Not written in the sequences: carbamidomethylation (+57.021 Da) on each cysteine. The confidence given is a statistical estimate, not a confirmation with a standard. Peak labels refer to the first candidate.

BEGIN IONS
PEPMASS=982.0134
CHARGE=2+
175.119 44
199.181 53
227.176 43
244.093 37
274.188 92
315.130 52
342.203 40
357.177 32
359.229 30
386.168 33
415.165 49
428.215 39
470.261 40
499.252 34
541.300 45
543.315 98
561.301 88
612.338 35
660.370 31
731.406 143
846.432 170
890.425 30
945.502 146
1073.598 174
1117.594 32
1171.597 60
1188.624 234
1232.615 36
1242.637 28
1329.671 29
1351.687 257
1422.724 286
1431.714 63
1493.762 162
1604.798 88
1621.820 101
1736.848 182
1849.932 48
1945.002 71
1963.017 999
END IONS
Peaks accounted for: 1963.017 precursor | 1422.724 y13 | 1351.687 y12 | 1188.624 y11 | 1736.848 y16 | 1073.598 y10 | 846.432 y8 | 1493.762 y14 | 945.502 y9 | 731.406 y7 | 1621.820 y15 | 274.188 y2 | 1604.798 y15-17 | 561.301 y5 | 1171.597 y11-17 | 199.181 a2 | 315.130 internal DQA | 1849.932 y17 | 541.300 b5 | 175.119 y1 | 227.176 b2 | 342.203 b3 | 470.261 b4 | 428.215 internal LDQA | 244.093 internal DQ | 1232.615 b11 | 612.338 b6 | 386.168 internal DQAA | 357.177 internal LDQ | 1117.594 b10 | 660.370 y6 | 890.425 b8
Proposed sequence: LLDQAAYDKVDAVSAEVR 0.99
PTMs: none
Formula: C85H139N23O30
Mass error: +3.3 ppm
Matched intensity: 91%
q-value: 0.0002
Organism: Streptomyces rimosus
Observed mass: 1962.012 Da
Order taken from the database: S14-E16

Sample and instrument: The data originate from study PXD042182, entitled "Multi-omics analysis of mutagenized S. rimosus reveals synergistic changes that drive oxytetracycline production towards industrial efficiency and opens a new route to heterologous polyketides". Species sampled: Streptomyces rimosus subsp. rimosus. Recorded for this sample: material: cells. Digestion protease: trypsin. The instrument in this experiment was Q Exactive HF. The software merged each recognised isotope cluster into one peak at charge 1.